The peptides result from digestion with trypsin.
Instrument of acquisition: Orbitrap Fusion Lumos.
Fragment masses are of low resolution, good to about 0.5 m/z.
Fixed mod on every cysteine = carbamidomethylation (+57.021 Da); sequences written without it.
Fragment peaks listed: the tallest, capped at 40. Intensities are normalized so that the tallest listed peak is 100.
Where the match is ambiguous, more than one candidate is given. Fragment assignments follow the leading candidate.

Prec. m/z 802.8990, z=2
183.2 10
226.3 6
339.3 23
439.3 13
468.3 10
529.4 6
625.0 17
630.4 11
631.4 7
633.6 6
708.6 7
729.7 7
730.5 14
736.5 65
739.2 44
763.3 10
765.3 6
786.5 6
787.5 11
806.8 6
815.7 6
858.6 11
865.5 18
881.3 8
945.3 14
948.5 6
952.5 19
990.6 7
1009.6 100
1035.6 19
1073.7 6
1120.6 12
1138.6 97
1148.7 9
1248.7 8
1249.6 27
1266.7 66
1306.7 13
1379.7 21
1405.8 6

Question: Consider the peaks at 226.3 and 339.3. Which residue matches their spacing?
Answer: With a residue mass of 113.1, leucine or isoleucine (L/I) matches the gap of 113.0.

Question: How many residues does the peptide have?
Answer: Length: 15 residues.

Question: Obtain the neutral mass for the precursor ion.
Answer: First m/z − 1.00728, then × 2: 1603.783 Da.

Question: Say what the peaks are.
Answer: 439.3 y3, 736.5 y6, 865.5 y7, 952.5 y8, 1009.6 y9, 1138.6 y10, 1266.7 y11, 1379.7 y12, 739.2 y13++, 226.3 b3, 339.3 b4, 1120.6 y10-H2O, 1248.7 y11-H2O, 625.0 y11-H2O++, 948.5 b10-H2O, 1035.6 b11-H2O, 1148.7 b12-H2O, 1249.6 b13-H2O or y11-NH3

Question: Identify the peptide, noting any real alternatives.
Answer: GAPLQEGSEPSITYR (99%)

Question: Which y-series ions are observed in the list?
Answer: y3, y6, y7, y8, y9, y10, y11, y12 and y13.

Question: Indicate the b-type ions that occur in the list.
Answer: b3 and b4.

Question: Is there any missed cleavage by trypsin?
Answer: No missed sites.

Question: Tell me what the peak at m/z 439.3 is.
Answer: m/z 439.3 is assigned as y3, that is, the last 3 residues (TYR), charge 1+.